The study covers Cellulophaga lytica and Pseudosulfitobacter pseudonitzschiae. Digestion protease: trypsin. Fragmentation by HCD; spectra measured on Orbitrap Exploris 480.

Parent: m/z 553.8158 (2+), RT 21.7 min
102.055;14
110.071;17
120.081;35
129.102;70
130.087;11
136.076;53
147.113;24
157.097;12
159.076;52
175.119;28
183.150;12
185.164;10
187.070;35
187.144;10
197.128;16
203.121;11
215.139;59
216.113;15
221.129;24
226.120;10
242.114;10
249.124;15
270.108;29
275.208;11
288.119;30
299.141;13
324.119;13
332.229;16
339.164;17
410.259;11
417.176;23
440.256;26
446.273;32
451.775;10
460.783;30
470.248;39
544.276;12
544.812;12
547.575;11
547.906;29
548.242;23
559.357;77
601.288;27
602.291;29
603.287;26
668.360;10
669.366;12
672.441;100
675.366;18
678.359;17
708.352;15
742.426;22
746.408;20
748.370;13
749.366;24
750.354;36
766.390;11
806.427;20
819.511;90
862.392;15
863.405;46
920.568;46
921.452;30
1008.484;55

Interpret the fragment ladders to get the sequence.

A precursor at m/z 553.8158 with charge 2+ means a neutral mass of 1105.617 Da.

Stepping through the y ions from the C-terminus, beginning from water plus a proton (19.018):
y1 147.113: +128.095 = K
y2 275.208: +128.095 = K
y3 332.229: +57.021 = G
y4 446.273: +114.044 = N
y5 559.357: +113.084 = L/I
y6 672.441: +113.084 = L/I
y7 819.511: +147.070 = F
From the last y ion to the whole peptide (MH+): 287.11 = a gap consistent with T + W

Series: b; read from: N-terminus; start: a proton (1.007):
b? 187.070: +186.063 = a gap consistent with W, or A + D, or E + G
b? 288.119: +101.049 = T

What the steps support is <gap 186.063>TFLLNGKK; they leave the rest open. L stands for leucine or isoleucine, which have the same mass.

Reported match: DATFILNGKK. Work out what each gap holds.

186.063 Da is DA, whose residues add up to 186.064.
Peptide mass: 1105.613 Da (calculated).

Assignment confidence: 0.99
Marked peaks:
120.081	imm. F
129.102	y1-H2O
130.087	y1-NH3
147.113	y1
159.076	a2
187.070	b2
270.108	b3-H2O
275.208	y2
288.119	b3
332.229	y3
410.259	y7++
417.176	b4-H2O
446.273	y4
451.775	y8-H2O++
460.783	y8++
544.812	prec-H2O++
559.357	y5
672.441	y6
819.511	y7